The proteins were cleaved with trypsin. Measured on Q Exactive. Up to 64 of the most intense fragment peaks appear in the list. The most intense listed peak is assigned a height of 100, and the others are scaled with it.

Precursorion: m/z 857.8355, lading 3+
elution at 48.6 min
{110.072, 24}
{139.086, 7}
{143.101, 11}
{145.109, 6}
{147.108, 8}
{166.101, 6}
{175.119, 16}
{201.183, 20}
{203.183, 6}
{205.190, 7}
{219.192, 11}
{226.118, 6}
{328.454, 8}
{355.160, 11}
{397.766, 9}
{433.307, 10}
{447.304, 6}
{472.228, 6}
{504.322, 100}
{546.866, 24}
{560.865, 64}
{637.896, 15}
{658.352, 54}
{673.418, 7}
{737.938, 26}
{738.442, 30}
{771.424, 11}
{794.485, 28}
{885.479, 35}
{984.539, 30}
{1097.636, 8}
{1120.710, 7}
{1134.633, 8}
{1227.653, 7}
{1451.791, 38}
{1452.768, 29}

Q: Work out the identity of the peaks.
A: [(504.322, "b4^2"), (560.865, "b5^2"), (658.352, "y6"), (1451.791, "y14"), (885.479, "y8"), (738.442, "b9^2+i"), (984.539, "y9"), (794.485, "b10^2"), (737.938, "b9^2"), (175.119, "y1"), (637.896, "b7^2"), (771.424, "y7"), (355.160, "internal PGAE"), (397.766, "b2^2"), (1097.636, "y10"), (1120.710, "b5"), (673.418, "b8^2"), (447.304, "b3^2"), (226.118, "internal PGA")]

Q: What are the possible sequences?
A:
1. (itraq8)-K(itraq8)GVNLPGAELVNLPAVSER	99%